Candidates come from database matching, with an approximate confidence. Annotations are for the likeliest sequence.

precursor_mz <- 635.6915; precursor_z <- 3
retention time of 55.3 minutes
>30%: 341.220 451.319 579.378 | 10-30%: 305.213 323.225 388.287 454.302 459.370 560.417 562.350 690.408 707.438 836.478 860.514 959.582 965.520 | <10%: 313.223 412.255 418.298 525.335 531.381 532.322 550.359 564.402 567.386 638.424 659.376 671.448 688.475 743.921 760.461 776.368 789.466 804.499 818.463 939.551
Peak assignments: 451.319 [y1 +K[TMTpro]], 579.378 [y2 +Q], 707.438 [y3 +Q], 836.478 [y4 +E], 965.520 [y5 +E], 341.220 [b3 +NLL], 454.302 [b4 +L], 567.386 [b5 +L], 638.424 [b6 +A], 562.350 [y2-17], 690.408 [y3-17], 818.463 [y4-18], 550.359 [b5-17], 313.223 [a3], 412.255 [internal LLAN], 305.213 [intact tag]
Likeliest peptide: NLLLLANSTEEQQK[TMTpro] [0.99]
Mods: a TMTpro tag on K14 | Molecular formula: C76[13C]7H142N20[15N]2O28 | Calculated monoisotopic mass: 1904.0539 Da | Mass error: -0.7 ppm | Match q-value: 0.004

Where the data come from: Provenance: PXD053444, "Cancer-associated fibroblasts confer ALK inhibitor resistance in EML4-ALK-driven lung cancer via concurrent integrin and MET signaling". Source species: Homo sapiens. Sample details: run type: fraction series; extract: whole proteome (no phospho-enrichment); tmt channels: vehicle (DMSO) or ALK inhibitor (AL1), monoculture or coculture with fibroblasts, 4 replicates each; fraction: 12. Protease: trypsin. MS used: Q Exactive.